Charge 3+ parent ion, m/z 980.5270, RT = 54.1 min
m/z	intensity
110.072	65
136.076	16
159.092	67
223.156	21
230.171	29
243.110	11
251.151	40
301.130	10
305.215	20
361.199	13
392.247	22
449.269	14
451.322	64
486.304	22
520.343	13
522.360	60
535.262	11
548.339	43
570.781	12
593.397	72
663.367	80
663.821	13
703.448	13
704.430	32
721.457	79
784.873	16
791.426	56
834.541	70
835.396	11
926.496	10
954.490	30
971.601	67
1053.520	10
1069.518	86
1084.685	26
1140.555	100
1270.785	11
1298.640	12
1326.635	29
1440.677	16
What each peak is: {"imm(H)": 110.07, "imm(Y)": 136.08, "imm(W)": 159.09, "int(IH-CO)": 223.16, "int(NQ)": 243.11, "int(IH)": 251.15, "int(WN)": 301.13, "tag ion": 305.22, "b1": 392.25, "b2": 449.27, "y1": 451.32, "y6²⁺": 486.30, "a3": 520.34, "y2": 522.36, "b3": 548.34, "y3": 593.40, "b4": 663.37, "y4-H2O": 703.45, "y4-NH3": 704.43, "y4": 721.46, "b5": 791.43, "y5": 834.54, "a6": 926.50, "b6": 954.49, "y6": 971.60, "b16²⁺": 1053.52, "b7": 1069.52, "y7": 1084.69, "b8": 1140.56, "y9": 1270.79, "a9": 1298.64, "b9": 1326.64, "b10": 1440.68}
Matches:
#1 (+304.21)-SGVDQYDAWNQTSVIHLQAAK(+304.21): 0.99
Modified residues: a TMTpro tag on the N-terminus and a TMTpro tag on K21
Chemical formula: C118[13C]14H205N31[15N]4O40
Monoisotopic mass: 2938.5434 Da
Matched intensity: 92%
Cleavages seen: 18 of 20
Species: Mus musculus
Measured neutral mass: 2938.559 Da
Order not fixed by the main ion series: Q11-T12, S13-V14

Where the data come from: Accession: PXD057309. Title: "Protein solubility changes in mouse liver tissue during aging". The sample was sourced from Mus musculus. Proteins were cut into peptides with trypsin. How were the spectra acquired? On Orbitrap Exploris 480, using HCD.